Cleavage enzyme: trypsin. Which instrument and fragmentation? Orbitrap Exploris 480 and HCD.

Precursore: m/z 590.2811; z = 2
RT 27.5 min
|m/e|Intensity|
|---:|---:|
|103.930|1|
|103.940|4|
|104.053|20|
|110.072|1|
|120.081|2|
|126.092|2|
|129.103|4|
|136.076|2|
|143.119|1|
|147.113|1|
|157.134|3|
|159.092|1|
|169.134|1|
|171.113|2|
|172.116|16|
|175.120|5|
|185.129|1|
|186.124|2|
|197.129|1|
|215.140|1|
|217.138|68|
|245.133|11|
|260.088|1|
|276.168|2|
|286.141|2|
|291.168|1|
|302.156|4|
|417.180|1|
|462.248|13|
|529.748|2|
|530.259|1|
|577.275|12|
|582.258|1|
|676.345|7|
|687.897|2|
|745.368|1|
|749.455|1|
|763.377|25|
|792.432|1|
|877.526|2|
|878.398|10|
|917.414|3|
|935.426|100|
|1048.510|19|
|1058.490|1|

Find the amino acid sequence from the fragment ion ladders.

The uncharged mass of the precursor at m/z 590.2811 (2+) is 1178.548 Da.

The y series goes from the C-terminus, and its starting value is water plus a proton (19.018):
y1 175.120: +156.102 = R
y2 276.168: +101.048 = T
y3 462.248: +186.080 = W
y4 577.275: +115.027 = D
y5 676.345: +99.070 = V
y6 763.377: +87.032 = S
y7 878.398: +115.021 = D
y8 935.426: +57.028 = G
y9 1048.510: +113.084 = L/I
How far from the last y ion to MH+? 131.04 = M

Series: b; read from: N-terminus; start: a proton (1.007):
b2 245.133: +244.126 = a gap that may be F + P, or L/I + M (this step gives no order)
b3 302.156: +57.023 = G
b4 417.180: +115.024 = D

Spectrum assigned to MLGDSVDWTR (calc. 1178.539 Da). Note that the steps do not separate L from I.

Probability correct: 0.99
Peak assignments:
104.053: immonium M
143.119: int LG-CO
159.092: immonium W
171.113: int LG
175.120: y1
217.138: a2
245.133: b2
260.088: int GDS
276.168: y2
286.141: int LGD
302.156: b3
417.180: b4
462.248: y3
577.275: y4
676.345: y5
745.368: y6-H2O
763.377: y6
878.398: y7
917.414: y8-H2O
935.426: y8
1048.510: y9